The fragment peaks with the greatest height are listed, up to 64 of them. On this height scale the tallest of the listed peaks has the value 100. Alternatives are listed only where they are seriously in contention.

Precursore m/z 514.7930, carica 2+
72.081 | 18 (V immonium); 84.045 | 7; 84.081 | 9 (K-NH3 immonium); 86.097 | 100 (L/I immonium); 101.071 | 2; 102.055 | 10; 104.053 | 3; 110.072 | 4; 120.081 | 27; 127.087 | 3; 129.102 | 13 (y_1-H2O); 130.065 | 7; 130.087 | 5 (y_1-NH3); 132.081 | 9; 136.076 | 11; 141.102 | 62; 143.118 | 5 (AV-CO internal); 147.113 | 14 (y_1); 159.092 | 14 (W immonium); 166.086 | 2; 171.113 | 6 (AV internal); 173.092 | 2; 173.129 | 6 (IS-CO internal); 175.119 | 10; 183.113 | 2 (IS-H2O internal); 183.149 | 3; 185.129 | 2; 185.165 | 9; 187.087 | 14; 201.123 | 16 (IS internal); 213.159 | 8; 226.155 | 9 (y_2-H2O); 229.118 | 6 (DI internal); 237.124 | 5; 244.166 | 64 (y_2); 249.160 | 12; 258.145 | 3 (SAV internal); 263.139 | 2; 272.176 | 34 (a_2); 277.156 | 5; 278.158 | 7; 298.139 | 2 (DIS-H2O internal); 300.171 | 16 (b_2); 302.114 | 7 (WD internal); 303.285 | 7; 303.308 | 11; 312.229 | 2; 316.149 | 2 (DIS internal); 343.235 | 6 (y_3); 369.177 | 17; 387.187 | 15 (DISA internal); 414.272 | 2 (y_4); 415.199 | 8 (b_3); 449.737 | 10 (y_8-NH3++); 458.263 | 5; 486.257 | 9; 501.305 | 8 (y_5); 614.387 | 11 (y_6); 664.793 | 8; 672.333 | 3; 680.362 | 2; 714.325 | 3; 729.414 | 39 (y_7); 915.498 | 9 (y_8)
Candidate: LWDISAVPK (0.99)
Mods: none | Monoisotopic mass: 1027.5702 Da | Matched intensity: 61% | Cleavages seen: 8 of 8 | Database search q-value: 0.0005 | Measured neutral mass: 1027.571 Da | Termini: one end was not made by the enzyme | Residues the ladder does not order: none

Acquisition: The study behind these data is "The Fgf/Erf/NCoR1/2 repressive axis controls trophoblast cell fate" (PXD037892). This one is from Mus musculus. Conditions of this sample: strain: TSGFP trophoblast stem cell line; material: trophoblast stem cells; genotype: Tbl1x-3xFlag overexpression; treatment: PD0325901; dose: 3 µM; extract: anti-FLAG co-immunoprecipitation of nuclear extract, on-bead digest; method: Q Exactive HF. The digest was prepared with trypsin. MS2 fragmentation method: HCD.